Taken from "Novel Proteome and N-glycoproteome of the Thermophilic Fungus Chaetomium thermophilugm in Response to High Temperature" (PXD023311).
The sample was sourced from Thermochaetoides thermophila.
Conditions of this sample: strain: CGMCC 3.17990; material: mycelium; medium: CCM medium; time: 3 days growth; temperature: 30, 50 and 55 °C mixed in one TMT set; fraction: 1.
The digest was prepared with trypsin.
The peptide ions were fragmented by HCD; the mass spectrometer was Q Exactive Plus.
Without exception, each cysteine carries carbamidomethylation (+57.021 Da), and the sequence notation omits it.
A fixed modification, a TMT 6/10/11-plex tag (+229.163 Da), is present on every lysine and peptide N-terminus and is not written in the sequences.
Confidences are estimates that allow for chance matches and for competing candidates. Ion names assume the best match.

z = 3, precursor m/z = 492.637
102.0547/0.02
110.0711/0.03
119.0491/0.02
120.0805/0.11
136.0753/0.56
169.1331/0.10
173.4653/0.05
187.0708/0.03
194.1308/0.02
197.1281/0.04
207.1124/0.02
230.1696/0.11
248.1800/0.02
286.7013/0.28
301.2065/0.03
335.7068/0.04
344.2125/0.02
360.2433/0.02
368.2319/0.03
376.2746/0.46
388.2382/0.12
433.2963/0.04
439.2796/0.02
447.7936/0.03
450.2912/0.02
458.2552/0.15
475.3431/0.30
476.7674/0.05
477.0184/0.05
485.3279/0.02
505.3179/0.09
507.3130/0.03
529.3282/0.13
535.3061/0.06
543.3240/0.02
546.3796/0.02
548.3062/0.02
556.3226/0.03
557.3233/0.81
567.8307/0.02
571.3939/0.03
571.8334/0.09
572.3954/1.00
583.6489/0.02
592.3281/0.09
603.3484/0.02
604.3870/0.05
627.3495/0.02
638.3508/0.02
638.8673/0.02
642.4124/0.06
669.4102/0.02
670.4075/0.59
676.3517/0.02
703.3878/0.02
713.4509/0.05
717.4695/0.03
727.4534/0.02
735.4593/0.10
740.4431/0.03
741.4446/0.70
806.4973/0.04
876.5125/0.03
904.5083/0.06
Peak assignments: 376.2746 is y1; 475.3431 is y2; 572.3954 is y3; 286.7013 is y3²⁺; 735.4593 is y4; 368.2319 is y4²⁺; 806.4973 is y5; 344.2125 is b1; 458.2552 is b3; 557.3233 is b4; 670.4075 is b5; 741.4446 is b6; 904.5083 is b7; 529.3282 is a4; 642.4124 is a5; 713.4509 is a6; 876.5125 is a7; 169.1331 is int. PV-CO; 197.1281 is int. PV; 136.0753 is Imm-Y; 230.1696 is tag ion
Leading candidate: NGGVIAYPVK (confidence 0.99)
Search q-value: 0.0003